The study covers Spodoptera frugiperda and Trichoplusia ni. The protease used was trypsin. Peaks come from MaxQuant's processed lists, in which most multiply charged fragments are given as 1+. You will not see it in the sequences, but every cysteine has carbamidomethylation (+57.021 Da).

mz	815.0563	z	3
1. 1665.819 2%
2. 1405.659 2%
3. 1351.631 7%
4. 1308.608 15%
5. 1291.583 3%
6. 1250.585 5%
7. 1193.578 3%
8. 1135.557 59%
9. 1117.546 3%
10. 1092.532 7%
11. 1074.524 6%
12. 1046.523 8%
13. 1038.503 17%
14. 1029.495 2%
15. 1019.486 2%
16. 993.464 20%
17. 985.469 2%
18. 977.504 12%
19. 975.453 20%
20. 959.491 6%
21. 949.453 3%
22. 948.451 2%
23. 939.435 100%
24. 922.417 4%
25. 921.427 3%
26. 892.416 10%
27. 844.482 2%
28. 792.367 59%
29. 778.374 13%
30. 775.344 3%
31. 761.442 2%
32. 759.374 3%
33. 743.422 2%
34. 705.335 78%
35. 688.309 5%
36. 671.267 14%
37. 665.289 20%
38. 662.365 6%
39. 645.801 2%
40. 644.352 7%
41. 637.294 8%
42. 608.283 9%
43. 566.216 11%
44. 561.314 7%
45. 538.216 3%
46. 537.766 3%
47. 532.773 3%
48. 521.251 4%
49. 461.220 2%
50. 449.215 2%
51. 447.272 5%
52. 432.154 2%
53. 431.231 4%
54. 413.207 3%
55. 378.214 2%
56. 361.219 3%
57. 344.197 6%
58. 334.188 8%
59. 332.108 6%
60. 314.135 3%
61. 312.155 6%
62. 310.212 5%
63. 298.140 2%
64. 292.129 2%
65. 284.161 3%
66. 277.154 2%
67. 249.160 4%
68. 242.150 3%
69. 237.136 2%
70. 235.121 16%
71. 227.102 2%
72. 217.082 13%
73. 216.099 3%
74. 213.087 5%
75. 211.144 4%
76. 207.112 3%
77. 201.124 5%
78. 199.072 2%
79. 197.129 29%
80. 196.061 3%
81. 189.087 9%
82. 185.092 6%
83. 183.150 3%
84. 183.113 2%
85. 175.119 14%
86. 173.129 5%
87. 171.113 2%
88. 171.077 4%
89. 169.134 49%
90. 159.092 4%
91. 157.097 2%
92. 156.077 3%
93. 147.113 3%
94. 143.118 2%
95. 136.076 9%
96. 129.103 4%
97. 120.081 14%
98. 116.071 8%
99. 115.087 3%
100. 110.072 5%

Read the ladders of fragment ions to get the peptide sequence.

With a charge of 3+, the precursor at m/z 815.0563 amounts to 2442.147 Da as a neutral molecule.

From a start of water plus a proton (19.018), the y ions read from the C-terminal end:
y1 175.119: +156.101 = R
y3 361.219: +186.100 = a gap, perhaps S + V
y4 521.251: +160.032 = C(+57.02)
y5 608.283: +87.032 = S
y6 705.335: +97.052 = P
y7 792.367: +87.032 = S
y8 939.435: +147.068 = F
y9 1038.503: +99.068 = V
y10 1135.557: +97.054 = P
y11 1250.585: +115.028 = D
y12 1351.631: +101.046 = T
MH+ - last y ion: 1091.52 = a gap (residues unknown)

Stepping through the b ions from the N-terminus, beginning from a proton (1.007):
b2 217.082: +216.075 = a gap, perhaps D + T, or E + S
b3 332.108: +115.026 = D
b5 566.216: +234.108 = a gap, perhaps A + Y, or F + S, or H + P
b6 665.289: +99.073 = V
b7 778.374: +113.085 = L/I
b8 892.416: +114.042 = N
b9 993.464: +101.048 = T
b10 1092.532: +99.068 = V
b11 1193.578: +101.046 = T
b12 1308.608: +115.030 = D
b13 1405.659: +97.051 = P

The steps fix (216.075 Da)D(234.108 Da)VLNTVTDPVFSPSC(186.100 Da)R, where a mass stands for residues that they leave open. Read L as L or I.

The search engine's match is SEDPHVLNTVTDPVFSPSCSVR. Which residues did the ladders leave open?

- SE: calculated 216.075, observed 216.075
- PH: calculated 234.112, observed 234.108
- SV: calculated 186.100, observed 186.100
Calculated mass 2442.149 Da; observed 2442.147 Da.

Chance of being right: 99%
Fragment ions: 110.072 Imm-H | 120.081 Imm-F | 157.097 SP-CO internal | 169.134 PV-CO internal | 173.129 TV-CO internal | 175.119 y1 | 183.113 TV-H2O internal | 185.092 SP internal | 189.087 a2 | 197.129 PV internal | 199.072 b2-H2O | 201.124 TV internal | 213.087 DP internal | 216.099 NT internal | 217.082 b2 | 235.121 PH internal | 237.136 HV internal | 312.155 DPV internal | 314.135 TDP internal | 332.108 b3 | 334.188 PHV internal | 344.197 PVF internal | 361.219 y3 | 413.207 VTDP internal | 431.231 PVFS internal | 432.154 SPSC internal | 447.272 PHVL internal | 449.215 DPHV internal | 461.220 y8-H2O^2+ | 521.251 y4 | 537.766 b10-H2O^2+ | 561.314 PHVLN internal | 566.216 b5 | 608.283 y5 | 637.294 a6 | 645.801 b12-H2O^2+ | 662.365 PHVLNT internal | 665.289 b6 | 688.309 y6-NH3 | 705.335 y6 | 775.344 y7-NH3 | 778.374 b7 | 792.367 y7 | 892.416 b8 | 921.427 y8-H2O | 922.417 y8-NH3 | 939.435 y8 | 975.453 b9-H2O | 993.464 b9 | 1038.503 y9 | 1074.524 b10-H2O | 1092.532 b10 | 1117.546 y10-H2O | 1135.557 y10 | 1193.578 b11 | 1250.585 y11 | 1291.583 b12-NH3 | 1308.608 b12 | 1351.631 y12 | 1405.659 b13